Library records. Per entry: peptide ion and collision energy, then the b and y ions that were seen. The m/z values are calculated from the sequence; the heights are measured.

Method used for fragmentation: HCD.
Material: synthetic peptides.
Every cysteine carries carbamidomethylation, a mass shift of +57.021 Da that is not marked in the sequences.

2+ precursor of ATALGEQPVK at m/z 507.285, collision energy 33
147.113 290 y1
173.092 240 b2
244.129 80 b3
246.181 30 y2
343.234 669 y3
357.213 20 b4
385.724 70 y7(2+)
414.235 20 b5
471.293 100 y4
600.335 70 y5
657.357 999 y6
770.441 410 y7
841.478 460 y8
942.525 20 y9

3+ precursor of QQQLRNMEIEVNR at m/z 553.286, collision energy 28
175.119 120 y1
257.124 130 b2
289.162 80 y2
315.682 100 y5(2+)
388.230 430 y3
517.273 889 y4
580.796 410 y9(2+)
630.357 909 y5
637.338 509 y10(2+)
701.367 999 y11(2+)
742.370 40 b12(2+)
759.400 370 y6
765.396 190 y12(2+)
890.440 50 y7
1004.483 40 y8
1028.494 40 b8

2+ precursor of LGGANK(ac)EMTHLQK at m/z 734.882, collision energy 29
147.113 280 y1
171.113 80 b2
228.134 320 b3
275.171 270 y2
299.171 110 b4
388.255 380 y3
413.214 190 b5
525.314 340 y4
528.779 70 y8(2+)
541.258 80 b10(2+)
583.320 130 b6
585.800 460 y9(2+)
597.800 40 b11(2+)
621.319 320 y10(2+)
626.362 350 y5
649.830 699 y11(2+)
661.830 170 b12(2+)
678.340 999 y12(2+)
712.362 120 b7
757.403 539 y6
843.403 30 b8
886.445 859 y7
1056.551 430 y8
1081.510 230 b10
1170.594 450 y9
1194.594 280 b11
1322.652 170 b12
1355.674 110 y12

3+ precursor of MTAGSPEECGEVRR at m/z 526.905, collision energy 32
175.119 40 y1
233.095 100 b2
388.695 40 y6(2+)
430.288 20 y3
453.217 40 y7(2+)
517.738 10 y8(2+)
566.264 250 y9(2+)
609.780 80 y10(2+)
638.291 390 y11(2+)
673.810 999 y12(2+)
724.333 549 y13(2+)
776.383 10 y6